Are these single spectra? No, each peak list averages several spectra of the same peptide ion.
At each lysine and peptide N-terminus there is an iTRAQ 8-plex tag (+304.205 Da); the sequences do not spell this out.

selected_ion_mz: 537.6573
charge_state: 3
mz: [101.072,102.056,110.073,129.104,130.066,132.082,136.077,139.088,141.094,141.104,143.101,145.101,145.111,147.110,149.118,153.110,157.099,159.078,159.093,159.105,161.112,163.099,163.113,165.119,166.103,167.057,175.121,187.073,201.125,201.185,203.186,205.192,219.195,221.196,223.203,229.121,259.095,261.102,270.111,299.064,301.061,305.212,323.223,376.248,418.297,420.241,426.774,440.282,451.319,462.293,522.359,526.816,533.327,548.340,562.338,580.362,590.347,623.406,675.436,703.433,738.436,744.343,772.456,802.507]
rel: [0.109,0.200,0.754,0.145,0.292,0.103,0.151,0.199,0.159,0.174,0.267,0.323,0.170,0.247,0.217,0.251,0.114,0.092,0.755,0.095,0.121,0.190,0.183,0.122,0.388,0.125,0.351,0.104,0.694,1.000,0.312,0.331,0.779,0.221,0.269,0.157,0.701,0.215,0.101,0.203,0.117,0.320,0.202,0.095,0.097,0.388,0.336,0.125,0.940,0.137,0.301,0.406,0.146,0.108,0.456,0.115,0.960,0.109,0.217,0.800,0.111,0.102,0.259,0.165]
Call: DLGLVADTAK
Reliability: very strong
Could also be: nothing close
PTMs: only the fixed ones
Molecular formula: C57[13C]14H123N17[15N]2O22
Theoretical neutral mass: 1609.9500 Da
Explained intensity: 24%
Bond coverage: 9 of 9
Protein: L-threonate dehydrogenase (ltnD, Q46888)
Protein positions: 247-256
Order not fixed by the main ion series: none
Peak assignments:
whole tag: 305.21
b1+: 420.24
y1+: 451.32
y2+: 522.36
b2+: 533.33
b3+: 590.35
y3+: 623.41
a4+: 675.44
b4+: 703.43
y4+: 738.44
b5+: 802.51

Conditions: The origin of the sample is Escherichia coli. Precursors were fragmented using HCD.